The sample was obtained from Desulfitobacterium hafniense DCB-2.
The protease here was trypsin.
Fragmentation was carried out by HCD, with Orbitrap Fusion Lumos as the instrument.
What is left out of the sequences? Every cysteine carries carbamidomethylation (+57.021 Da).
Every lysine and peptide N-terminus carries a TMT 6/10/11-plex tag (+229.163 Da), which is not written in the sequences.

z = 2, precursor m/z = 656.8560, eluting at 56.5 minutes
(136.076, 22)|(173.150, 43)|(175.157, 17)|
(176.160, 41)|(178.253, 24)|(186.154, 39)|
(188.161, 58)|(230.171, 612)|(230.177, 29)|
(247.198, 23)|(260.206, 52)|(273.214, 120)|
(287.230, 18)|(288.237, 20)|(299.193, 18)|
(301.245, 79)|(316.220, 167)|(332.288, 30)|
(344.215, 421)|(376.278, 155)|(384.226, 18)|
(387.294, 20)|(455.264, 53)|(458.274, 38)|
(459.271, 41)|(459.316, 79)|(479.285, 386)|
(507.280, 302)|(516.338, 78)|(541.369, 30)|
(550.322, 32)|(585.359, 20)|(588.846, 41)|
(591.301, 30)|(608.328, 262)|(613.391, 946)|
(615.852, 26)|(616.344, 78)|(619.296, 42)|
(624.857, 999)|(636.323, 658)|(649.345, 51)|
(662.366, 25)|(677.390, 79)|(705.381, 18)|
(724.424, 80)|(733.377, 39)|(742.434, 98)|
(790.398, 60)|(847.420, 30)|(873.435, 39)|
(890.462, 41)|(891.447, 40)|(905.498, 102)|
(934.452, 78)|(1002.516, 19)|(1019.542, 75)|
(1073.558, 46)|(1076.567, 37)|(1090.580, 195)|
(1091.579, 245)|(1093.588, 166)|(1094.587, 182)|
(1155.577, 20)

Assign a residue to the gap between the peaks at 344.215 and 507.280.
For a gap of 163.065, the match is tyrosine (Y), with residue mass 163.063.

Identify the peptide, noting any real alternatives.
NYEPGM[Oxidation]K
Confidence in the match: 0.99

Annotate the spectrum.
imm. Y: 136.076
intact tag: 230.171
a1: 316.220
b1: 344.215
y1: 376.278
y2-CH4SO: 459.316
a2: 479.285
b2: 507.280
y3-CH4SO: 516.338
a3: 608.328
y4-CH4SO: 613.391
b3-NH3: 619.296
p-CH4SO 2+: 624.857
b3: 636.323
y4: 677.390
a4: 705.381
b4: 733.377
y5-CH4SO: 742.434
b5: 790.398
b6-CH4SO: 873.435
y6-CH4SO: 905.498

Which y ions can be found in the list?
y1 and y4.

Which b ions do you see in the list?
b1, b2, b3, b4 and b5.

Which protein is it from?
Fumarylacetoacetate (FAA) hydrolase (Dhaf_1979, B8FRA4), residues 67 to 73.

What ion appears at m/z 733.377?
The annotation at m/z 733.377 is b4, which stands for the first 4 residues (NYEP), charge 1+.